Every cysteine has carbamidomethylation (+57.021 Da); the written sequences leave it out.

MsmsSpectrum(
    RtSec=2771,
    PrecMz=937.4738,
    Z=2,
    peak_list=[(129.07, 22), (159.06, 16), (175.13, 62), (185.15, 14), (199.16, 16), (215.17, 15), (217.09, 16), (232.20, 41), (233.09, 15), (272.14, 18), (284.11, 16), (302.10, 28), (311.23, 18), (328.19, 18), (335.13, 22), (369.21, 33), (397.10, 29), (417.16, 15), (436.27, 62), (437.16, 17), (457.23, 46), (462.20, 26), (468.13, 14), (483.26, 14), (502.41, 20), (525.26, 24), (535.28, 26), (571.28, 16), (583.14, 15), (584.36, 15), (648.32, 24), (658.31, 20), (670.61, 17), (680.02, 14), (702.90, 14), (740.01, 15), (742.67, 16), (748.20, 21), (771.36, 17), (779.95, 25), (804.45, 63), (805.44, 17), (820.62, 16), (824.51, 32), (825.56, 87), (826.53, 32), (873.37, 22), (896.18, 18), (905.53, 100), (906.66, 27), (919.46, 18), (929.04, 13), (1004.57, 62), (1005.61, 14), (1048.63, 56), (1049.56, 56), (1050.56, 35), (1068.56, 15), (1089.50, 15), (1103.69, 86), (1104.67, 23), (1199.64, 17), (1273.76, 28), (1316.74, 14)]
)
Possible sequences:
1) EGDLADGIVVTPSHNPPR: 0.99
Mass error: +0.0 ppm | Explained intensity: 37% | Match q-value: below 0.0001 | Source protein: Phosphoglucomutase, alpha-D-glucose phosphate-specific (pgm, A0QUA6) | Residues: 135-152 | Taxon: Mycolicibacterium smegmatis | Observed mass: 1872.933 Da
Assignments: 159.06 -> a2; 175.13 -> y1; 272.14 -> y2; 284.11 -> b3-18; 302.10 -> b3; 369.21 -> y3; 483.26 -> y4; 658.31 -> b7; 771.36 -> b8; 804.45 -> y7; 805.44 -> y7 13C; 905.53 -> y8; 906.66 -> y8 13C; 1004.57 -> y9; 1005.61 -> y9 13C; 1103.69 -> y10; 1104.67 -> y10 13C; 1273.76 -> y12

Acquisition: The sample was taken from Mycolicibacterium smegmatis. Sample details: material: whole cells; medium: Middlebrook 7H9; time: mid-exponential phase (OD600 0.8); genotype: nagA deletion mutant. Enzyme used for proteolysis: trypsin. Acquired on Orbitrap Fusion. Expect fragment mass errors of up to 0.5 m/z.